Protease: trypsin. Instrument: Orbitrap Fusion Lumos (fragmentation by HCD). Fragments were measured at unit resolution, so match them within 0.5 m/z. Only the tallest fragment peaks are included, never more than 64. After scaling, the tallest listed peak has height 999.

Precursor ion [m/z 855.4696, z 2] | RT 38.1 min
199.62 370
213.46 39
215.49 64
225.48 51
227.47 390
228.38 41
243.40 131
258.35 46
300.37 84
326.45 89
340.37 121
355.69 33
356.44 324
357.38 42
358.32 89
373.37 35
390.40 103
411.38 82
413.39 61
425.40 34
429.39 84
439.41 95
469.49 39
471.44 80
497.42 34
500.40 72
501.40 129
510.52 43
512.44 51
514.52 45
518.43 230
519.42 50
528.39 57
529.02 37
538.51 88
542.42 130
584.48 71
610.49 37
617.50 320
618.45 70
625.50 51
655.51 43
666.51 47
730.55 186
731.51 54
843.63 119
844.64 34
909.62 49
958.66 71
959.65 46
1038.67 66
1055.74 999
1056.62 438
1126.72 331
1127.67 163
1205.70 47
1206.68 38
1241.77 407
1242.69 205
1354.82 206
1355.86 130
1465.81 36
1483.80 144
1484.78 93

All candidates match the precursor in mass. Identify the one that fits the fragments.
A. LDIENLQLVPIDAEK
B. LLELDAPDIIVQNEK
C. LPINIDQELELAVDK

(B)

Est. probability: 0.99
Annotation: 227.47 [b2]; 258.35 [y2-H2O]; 356.44 [b3]; 357.38 [b3 isotope]; 373.37 [y3-NH3]; 390.40 [y3]; 413.39 [y7-H2O^2+]; 469.49 [b4]; 500.40 [y4-H2O]; 501.40 [y4-NH3]; 518.43 [y4]; 519.42 [y4 isotope]; 528.39 [y9^2+]; 584.48 [b5]; 617.50 [y5]; 618.45 [y5 isotope]; 655.51 [b6]; 730.55 [y6]; 731.51 [y6 isotope]; 843.63 [y7]; 844.64 [y7 isotope]; 958.66 [y8]; 959.65 [y8 isotope]; 1038.67 [y9-NH3]; 1055.74 [y9]; 1056.62 [y9 isotope]; 1126.72 [y10]; 1127.67 [y10 isotope]; 1241.77 [y11]; 1242.69 [y11 isotope]; 1354.82 [y12]; 1355.86 [y12 isotope]; 1465.81 [y13-H2O]; 1483.80 [y13]; 1484.78 [y13 isotope]